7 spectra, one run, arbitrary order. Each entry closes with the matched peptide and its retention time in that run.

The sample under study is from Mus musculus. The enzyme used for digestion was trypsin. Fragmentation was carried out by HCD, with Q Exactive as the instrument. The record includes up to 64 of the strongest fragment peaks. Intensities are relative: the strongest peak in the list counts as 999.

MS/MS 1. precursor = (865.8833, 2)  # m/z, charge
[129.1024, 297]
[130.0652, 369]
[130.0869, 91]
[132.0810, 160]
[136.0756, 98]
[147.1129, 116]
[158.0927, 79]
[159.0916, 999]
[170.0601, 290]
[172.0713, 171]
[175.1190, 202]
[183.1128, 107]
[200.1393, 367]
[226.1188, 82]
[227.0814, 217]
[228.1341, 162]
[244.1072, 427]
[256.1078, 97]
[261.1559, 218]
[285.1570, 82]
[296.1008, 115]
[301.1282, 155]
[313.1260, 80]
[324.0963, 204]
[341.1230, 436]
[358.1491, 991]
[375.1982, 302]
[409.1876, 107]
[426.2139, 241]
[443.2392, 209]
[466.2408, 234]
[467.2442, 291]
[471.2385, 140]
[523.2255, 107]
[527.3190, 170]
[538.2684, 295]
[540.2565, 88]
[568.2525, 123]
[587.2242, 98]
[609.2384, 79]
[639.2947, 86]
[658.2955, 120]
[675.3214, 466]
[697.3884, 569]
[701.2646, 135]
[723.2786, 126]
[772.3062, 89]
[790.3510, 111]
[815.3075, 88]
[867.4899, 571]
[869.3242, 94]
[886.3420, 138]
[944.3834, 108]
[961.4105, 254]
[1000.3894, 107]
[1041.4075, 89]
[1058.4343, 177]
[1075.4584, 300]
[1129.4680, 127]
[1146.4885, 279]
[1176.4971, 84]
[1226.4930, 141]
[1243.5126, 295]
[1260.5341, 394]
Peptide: WGNINANGNDHYNNK (confidence 99%)
Identified fragments:
m/z 129.10: y(1)-18
m/z 130.09: y(1)-17
m/z 136.08: imm. Y
m/z 147.11: y(1)
m/z 159.09: imm. W
m/z 172.07: int GN
m/z 200.14: int NI-28
m/z 228.13: int NI
m/z 244.11: b(2)
m/z 261.16: y(2)
m/z 285.16: int GNI
m/z 301.13: int HY
m/z 341.12: b(3)-17
m/z 358.15: b(3)
m/z 375.20: y(3)
m/z 443.24: a(4)
m/z 471.24: b(4)
m/z 538.27: y(4)
m/z 568.25: b(5)-17
m/z 639.29: b(6)-17
m/z 658.30: y(5)-17
m/z 675.32: y(5)
m/z 790.35: y(6)
m/z 944.38: y(8)-17
m/z 961.41: y(8)
m/z 1058.43: y(9)-17
m/z 1075.46: y(9)
m/z 1129.47: y(10)-17
m/z 1146.49: y(10)
m/z 1176.50: b(11)-17
m/z 1243.51: y(11)-17
m/z 1260.53: y(11)
Eluted at 28.9 min

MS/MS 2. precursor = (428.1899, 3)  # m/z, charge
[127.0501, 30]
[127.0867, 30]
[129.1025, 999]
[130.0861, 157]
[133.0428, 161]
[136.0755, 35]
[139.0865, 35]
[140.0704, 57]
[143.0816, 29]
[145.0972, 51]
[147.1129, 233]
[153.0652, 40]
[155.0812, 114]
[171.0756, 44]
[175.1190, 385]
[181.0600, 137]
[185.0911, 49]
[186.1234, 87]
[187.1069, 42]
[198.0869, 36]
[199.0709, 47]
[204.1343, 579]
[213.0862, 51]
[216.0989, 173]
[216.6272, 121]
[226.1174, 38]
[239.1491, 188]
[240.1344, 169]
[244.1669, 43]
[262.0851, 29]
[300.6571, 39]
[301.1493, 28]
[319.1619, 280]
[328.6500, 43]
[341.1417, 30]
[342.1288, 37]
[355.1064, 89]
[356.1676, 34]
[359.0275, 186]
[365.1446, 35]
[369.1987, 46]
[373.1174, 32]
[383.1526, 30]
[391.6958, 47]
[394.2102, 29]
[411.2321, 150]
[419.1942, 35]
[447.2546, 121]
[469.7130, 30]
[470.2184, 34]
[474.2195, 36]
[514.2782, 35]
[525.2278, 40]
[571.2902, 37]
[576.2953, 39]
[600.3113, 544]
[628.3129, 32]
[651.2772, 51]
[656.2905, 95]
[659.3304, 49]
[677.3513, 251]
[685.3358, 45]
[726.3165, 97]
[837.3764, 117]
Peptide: SQETC[Carbamidomethyl]TEKDGK (confidence 99%)
Identified fragments:
m/z 129.10: y(1)-18
m/z 130.09: y(1)-17
m/z 133.04: imm. C(cam)
m/z 147.11: y(1)
m/z 186.12: y(2)-18
m/z 187.11: y(2)-17
m/z 198.09: b(2)-18
m/z 199.07: b(2)-17
m/z 204.13: y(2)
m/z 216.10: b(2)
m/z 301.15: y(3)-18
m/z 319.16: y(3)
m/z 419.19: y(7)^2
m/z 447.25: y(4)
m/z 469.71: y(8)^2
m/z 470.22: y(8)^2 M+1
m/z 474.22: int TEKD
m/z 525.23: y(9)-18^2
m/z 576.30: y(5)
m/z 659.33: y(6)-18
m/z 677.35: y(6)
m/z 837.38: y(7)
Eluted at 6.2 min

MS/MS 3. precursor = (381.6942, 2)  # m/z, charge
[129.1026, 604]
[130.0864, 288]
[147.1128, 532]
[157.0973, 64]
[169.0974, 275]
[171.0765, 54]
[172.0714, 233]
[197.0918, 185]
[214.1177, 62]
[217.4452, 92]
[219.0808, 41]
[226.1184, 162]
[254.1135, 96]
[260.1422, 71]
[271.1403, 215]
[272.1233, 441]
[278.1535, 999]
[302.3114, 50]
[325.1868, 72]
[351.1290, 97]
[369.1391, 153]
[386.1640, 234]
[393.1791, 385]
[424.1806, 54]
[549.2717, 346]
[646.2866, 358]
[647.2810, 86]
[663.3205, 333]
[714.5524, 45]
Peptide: VNGVDMK (confidence 99%)
Identified fragments:
m/z 129.10: y(1)-18
m/z 130.09: y(1)-17
m/z 147.11: y(1)
m/z 157.10: int GV
m/z 172.07: int NG
m/z 197.09: b(2)-17
m/z 214.12: b(2)
m/z 254.11: b(3)-17
m/z 260.14: y(2)-18
m/z 271.14: b(3)
m/z 272.12: int GVD
m/z 278.15: y(2)
m/z 386.16: int NGVD
m/z 393.18: y(3)
m/z 549.27: y(5)
m/z 646.29: y(6)-17
m/z 663.32: y(6)
Eluted at 16.2 min

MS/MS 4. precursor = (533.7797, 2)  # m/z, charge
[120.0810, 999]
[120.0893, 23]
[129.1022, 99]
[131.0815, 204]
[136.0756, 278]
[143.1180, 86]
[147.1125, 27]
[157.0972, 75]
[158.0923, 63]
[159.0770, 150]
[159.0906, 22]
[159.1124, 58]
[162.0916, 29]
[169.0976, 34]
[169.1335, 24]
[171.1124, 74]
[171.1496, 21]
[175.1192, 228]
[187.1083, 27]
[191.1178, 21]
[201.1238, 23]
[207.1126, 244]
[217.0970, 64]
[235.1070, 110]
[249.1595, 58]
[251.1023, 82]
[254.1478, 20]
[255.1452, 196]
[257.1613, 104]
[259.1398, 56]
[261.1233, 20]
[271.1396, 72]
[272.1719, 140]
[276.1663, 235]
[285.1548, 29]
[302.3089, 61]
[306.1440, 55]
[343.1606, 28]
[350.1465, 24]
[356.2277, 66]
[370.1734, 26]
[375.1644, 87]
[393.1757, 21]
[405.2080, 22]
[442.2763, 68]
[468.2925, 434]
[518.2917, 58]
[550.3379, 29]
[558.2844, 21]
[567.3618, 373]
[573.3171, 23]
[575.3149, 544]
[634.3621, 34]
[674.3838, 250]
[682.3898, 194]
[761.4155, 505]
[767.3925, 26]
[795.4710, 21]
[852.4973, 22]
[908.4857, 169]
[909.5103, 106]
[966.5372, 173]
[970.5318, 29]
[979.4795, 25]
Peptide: SAFSVGLETR (confidence 99%)
Identified fragments:
m/z 120.08: imm. F
m/z 131.08: a(2)
m/z 143.12: int GL-28
m/z 158.09: y(1)-17
m/z 159.08: b(2)
m/z 159.11: int SV-28
m/z 169.10: int SV-18
m/z 171.11: int GL
m/z 175.12: y(1)
m/z 187.11: int SV
m/z 207.11: int FS-28
m/z 217.10: int FS-18
m/z 235.11: int FS
m/z 259.14: y(2)-17
m/z 276.17: y(2)
m/z 306.14: b(3)
m/z 375.16: b(4)-18
m/z 393.18: b(4)
m/z 405.21: y(3)
m/z 518.29: y(4)
m/z 558.28: y(5)-17
m/z 575.31: y(5)
m/z 674.38: y(6)
m/z 761.42: y(7)
m/z 908.49: y(8)
Probable co-eluting peptide: VGGGIDVPVPR (2+), giving b(2) 157.10, b(4) 271.14, y(2) 272.17, y(4) 468.29, y(5) 567.36, y(6) 682.39, y(7) 795.47, y(8) 852.50, y(9) 909.51, y(10) 966.54
Eluted at 47.4 min

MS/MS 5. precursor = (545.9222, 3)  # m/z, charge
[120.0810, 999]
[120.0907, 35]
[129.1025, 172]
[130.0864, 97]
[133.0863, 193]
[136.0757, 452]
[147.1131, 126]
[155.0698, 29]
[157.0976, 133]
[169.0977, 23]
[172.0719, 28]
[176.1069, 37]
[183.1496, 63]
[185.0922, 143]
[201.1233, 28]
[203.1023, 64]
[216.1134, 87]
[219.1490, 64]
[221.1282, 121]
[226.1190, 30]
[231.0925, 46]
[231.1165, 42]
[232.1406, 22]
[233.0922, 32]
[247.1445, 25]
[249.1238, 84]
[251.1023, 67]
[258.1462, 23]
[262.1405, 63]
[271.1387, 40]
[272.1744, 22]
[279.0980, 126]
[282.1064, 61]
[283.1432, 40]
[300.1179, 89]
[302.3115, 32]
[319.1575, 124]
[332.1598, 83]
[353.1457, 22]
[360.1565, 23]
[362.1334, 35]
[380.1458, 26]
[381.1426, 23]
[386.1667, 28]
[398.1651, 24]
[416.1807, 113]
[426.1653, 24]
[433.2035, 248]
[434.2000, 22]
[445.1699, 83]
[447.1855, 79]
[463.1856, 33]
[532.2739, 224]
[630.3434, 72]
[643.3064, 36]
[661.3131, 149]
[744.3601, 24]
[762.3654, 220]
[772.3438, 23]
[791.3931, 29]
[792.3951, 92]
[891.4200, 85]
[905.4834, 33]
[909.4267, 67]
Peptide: YDTTFVFTEVNGDK (confidence 99%)
Identified fragments:
m/z 120.08: imm. F
m/z 129.10: y(1)-18
m/z 130.09: y(1)-17
m/z 136.08: imm. Y
m/z 147.11: y(1)
m/z 172.07: int NG
m/z 185.09: int TT-18
m/z 203.10: int TT
m/z 219.15: int FV-28
m/z 221.13: int TF-28
m/z 247.14: int FV
m/z 249.12: int TF
m/z 251.10: a(2)
m/z 262.14: y(2)
m/z 271.14: int VNG
m/z 279.10: b(2)
m/z 319.16: y(3)
m/z 362.13: b(3)-18
m/z 380.15: b(3)
m/z 386.17: int VNGD
m/z 416.18: y(4)-17
m/z 433.20: y(4)
m/z 463.19: b(4)-18
m/z 532.27: y(5)
m/z 643.31: y(6)-18
m/z 661.31: y(6)
m/z 744.36: y(7)-18
m/z 762.37: y(7)
m/z 891.42: y(8)-18
m/z 909.43: y(8)
Eluted at 69.0 min

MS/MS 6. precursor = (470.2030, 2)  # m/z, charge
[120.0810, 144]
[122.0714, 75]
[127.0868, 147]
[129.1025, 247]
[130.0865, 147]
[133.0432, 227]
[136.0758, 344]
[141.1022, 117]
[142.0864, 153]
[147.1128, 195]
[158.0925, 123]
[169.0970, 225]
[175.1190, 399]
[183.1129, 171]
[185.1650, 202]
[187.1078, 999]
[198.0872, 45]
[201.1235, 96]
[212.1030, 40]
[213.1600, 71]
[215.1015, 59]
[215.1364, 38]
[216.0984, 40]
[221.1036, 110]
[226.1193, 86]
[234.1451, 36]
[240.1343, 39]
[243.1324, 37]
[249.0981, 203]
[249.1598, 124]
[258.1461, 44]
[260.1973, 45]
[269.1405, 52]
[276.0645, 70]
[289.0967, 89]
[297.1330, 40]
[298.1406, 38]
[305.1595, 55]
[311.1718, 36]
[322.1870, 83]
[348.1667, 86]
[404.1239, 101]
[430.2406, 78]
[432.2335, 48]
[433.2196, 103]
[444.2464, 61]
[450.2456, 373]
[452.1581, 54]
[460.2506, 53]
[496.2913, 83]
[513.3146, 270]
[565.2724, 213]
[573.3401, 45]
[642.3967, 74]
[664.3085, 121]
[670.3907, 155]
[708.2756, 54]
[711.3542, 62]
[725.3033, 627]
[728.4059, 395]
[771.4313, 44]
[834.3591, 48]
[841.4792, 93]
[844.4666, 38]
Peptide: DVC[Carbamidomethyl]DQFR (confidence 99%)
Identified fragments:
m/z 120.08: imm. F
m/z 133.04: imm. C(cam)
m/z 158.09: y(1)-17
m/z 175.12: y(1)
m/z 187.11: a(2)
m/z 215.10: b(2)
m/z 305.16: y(2)-17
m/z 322.19: y(2)
m/z 404.12: int C[Carbamidomethyl]DQ
m/z 432.23: y(3)-18
m/z 433.22: y(3)-17
m/z 450.25: y(3)
m/z 565.27: y(4)
m/z 708.28: y(5)-17
m/z 725.30: y(5)
Eluted at 29.6 min

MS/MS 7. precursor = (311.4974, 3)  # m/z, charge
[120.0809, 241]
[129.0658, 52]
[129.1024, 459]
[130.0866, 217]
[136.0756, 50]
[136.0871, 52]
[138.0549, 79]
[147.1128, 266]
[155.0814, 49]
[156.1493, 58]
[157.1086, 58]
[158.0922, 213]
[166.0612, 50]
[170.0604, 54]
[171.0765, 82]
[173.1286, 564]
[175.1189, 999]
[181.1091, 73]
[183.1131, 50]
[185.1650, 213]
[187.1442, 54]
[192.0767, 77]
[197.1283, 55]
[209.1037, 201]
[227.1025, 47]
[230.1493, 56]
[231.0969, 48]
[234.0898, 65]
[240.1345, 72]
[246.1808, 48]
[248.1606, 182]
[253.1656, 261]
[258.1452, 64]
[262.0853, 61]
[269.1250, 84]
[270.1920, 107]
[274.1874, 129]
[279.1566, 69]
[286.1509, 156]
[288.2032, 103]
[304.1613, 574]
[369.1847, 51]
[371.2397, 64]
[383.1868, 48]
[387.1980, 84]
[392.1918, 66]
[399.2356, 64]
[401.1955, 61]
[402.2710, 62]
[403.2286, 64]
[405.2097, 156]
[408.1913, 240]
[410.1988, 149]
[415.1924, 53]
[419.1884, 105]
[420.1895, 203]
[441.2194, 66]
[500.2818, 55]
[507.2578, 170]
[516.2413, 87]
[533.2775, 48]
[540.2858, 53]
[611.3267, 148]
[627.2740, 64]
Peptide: LREETER (confidence 99%)
Identified fragments:
m/z 157.11: y(1)-18
m/z 158.09: y(1)-17
m/z 175.12: y(1)
m/z 253.17: b(2)-17
m/z 270.19: b(2)
m/z 286.15: y(2)-18
m/z 304.16: y(2)
m/z 371.24: a(3)
m/z 387.20: y(3)-18
m/z 399.24: b(3)
m/z 401.20: y(6)-18^2
m/z 405.21: y(3)
m/z 410.20: y(6)^2
m/z 415.19: int REE
m/z 516.24: y(4)-18
Eluted at 9.3 min